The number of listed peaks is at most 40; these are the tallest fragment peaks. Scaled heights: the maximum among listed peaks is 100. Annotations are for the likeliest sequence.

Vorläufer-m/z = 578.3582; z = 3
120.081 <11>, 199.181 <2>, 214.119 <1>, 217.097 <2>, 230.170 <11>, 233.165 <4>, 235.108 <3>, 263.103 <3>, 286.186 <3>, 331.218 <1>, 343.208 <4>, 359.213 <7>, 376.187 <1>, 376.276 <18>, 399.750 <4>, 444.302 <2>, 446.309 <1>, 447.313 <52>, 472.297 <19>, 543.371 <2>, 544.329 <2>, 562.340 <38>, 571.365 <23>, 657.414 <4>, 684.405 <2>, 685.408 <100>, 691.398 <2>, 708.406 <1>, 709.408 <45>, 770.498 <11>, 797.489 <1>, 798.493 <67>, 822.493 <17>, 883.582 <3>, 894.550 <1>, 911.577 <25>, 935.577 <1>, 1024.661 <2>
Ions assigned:
| m/z | ion |
|---|---|
| 376.276 | y1 +K[TMT6plex] |
| 447.313 | y2 +A |
| 562.340 | y3 +D |
| 709.408 | y4 +F |
| 822.493 | y5 +I |
| 935.577 | y6 +L |
| 359.213 | b1 +[TMT6plex]-E |
| 472.297 | b2 +L |
| 571.365 | b3 +V |
| 685.408 | b4 +N |
| 798.493 | b5 +L |
| 911.577 | b6 +L |
| 1024.661 | b7 +I |
| 544.329 | y3-18 |
| 691.398 | y4-18 |
| 894.550 | b6-17 |
| 331.218 | a1 |
| 444.302 | a2 |
| 543.371 | a3 |
| 657.414 | a4 |
| 770.498 | a5 |
| 883.582 | a6 |
| 214.119 | internal-VN |
| 235.108 | internal-FD-28 |
| 263.103 | internal-FD |
| 376.187 | internal-IFD |
| 120.081 | imm. F |
| 230.170 | intact tag |
Suggested sequence: [TMT6plex]-ELVNLLIFDAK[TMT6plex]
Probability: 99%
Calculated monoisotopic mass: 1732.0541 Da
Explained intensity: 95%
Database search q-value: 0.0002
From protein: Ca[2+] channel Muscle-specific alpha2/delta subunit, isoform A (Ca-Ma2d, Q8IP22)
Residues: 775-785
Protein's organism: Drosophila melanogaster
Measured neutral mass: 1732.053 Da
Order not shown by the fragments: none

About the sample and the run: The sample was sourced from Drosophila melanogaster. The protease here was trypsin. Instrument: Orbitrap Fusion, HCD.